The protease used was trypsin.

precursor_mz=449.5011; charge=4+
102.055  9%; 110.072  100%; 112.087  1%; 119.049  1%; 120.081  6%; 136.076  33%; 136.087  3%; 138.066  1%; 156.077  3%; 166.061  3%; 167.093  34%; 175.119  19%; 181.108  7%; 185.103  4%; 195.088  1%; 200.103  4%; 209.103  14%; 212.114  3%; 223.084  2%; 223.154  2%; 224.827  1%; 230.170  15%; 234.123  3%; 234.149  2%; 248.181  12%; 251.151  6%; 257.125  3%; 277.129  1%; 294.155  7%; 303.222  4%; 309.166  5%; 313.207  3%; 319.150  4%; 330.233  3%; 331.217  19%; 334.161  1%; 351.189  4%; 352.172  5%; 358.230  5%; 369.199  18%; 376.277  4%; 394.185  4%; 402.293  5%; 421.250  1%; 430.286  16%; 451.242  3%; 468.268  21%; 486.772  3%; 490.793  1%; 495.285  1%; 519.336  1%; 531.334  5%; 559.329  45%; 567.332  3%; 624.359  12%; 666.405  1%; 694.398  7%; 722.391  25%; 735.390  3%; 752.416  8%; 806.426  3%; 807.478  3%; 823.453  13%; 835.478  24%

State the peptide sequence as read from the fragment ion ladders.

The neutral mass is 1793.975 Da for the 4+ precursor at m/z 449.5011.

y-ion series, C-terminus onward, starting at 19.018 (water plus a proton):
y1 175.119: +156.101 = R
y2 369.199: +194.080 = H(+57.02)
y3 468.268: +99.069 = V
y4 567.332: +99.064 = V
y5 624.359: +57.027 = G
y6 752.416: +128.057 = Q
y7 823.453: +71.037 = A
Interval from the last y ion to the full peptide (MH+): 971.53 = an unresolved gap

Beginning at a proton (1.007), read the b ions from the N-terminus:
b1 331.217: +330.210 = T with the terminal +229.16
b2 430.286: +99.069 = V
b3 559.329: +129.043 = E
b4 722.391: +163.062 = Y
b5 835.478: +113.087 = L/I

Across the two ladders, b 835.478 to the complement of y 823.453: 137.06 = H

The peptide in the match is (tmt)-TVEYLHAQGVVH(cam)R, at 1793.974 Da by calculation. Note that the steps do not separate L from I.

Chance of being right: 90%
Peak annotations: Imm-E 102.06; Imm-H 110.07; Imm-R-NH3 112.09; Imm-Y 136.08; y1 175.12; internal-HA-CO 181.11; y2^2+ 185.10; internal-AQ 200.10; internal-HA 209.10; internal-LH-CO 223.15; tag ion 230.17; internal-LH 251.15; internal-AQG 257.13; internal-VH(cam) 294.16; a1 303.22; b1 331.22; y2-H2O 351.19; y2-NH3 352.17; y2 369.20; internal-HAQG 394.19; a2 402.29; b2 430.29; y3-NH3 451.24; y3 468.27; b6^2+ 486.77; a3 531.33; b3 559.33; y4 567.33; y5 624.36; a4 694.40; b4 722.39; y6-NH3 735.39; y6 752.42; y7-NH3 806.43; a5 807.48; y7 823.45; b5 835.48